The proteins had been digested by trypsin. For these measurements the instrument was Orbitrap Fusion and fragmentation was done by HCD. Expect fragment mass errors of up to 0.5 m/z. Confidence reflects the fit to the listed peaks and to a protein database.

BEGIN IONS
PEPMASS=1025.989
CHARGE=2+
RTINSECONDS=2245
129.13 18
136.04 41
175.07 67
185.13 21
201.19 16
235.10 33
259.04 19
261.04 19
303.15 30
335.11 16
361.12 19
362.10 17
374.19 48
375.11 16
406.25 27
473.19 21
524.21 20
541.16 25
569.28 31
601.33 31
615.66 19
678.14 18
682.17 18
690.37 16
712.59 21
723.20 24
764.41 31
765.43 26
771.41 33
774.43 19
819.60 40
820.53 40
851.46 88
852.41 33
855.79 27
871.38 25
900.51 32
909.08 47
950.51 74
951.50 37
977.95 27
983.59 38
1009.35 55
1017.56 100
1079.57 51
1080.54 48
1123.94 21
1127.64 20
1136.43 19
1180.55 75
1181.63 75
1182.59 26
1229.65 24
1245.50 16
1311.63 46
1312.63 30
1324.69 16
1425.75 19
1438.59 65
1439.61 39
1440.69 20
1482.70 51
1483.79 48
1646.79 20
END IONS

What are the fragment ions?
y1 at 175.07; y2 at 303.15; y3 at 374.19; y4 at 473.19; y5 at 601.33; y6 at 764.41; y7 at 851.46; y8 at 950.51; y9 at 1079.57; y10 at 1180.55; y11 at 1311.63; y12 at 1425.75; y13 at 1482.70; y16²⁺ at 909.08; b2 at 235.10; b4 at 406.25; b5 at 569.28; b8 at 871.38; b7-NH3 at 723.20; a5 at 541.16; imm Y at 136.04; y3 M+1 at 375.11; y7 M+1 at 852.41; y8 M+1 at 951.50; y11 M+1 at 1312.63; y13 M+1 at 1483.79

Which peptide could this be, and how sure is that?
FSGNYGNMTEVSYQVAKR
Confidence in the match: 99%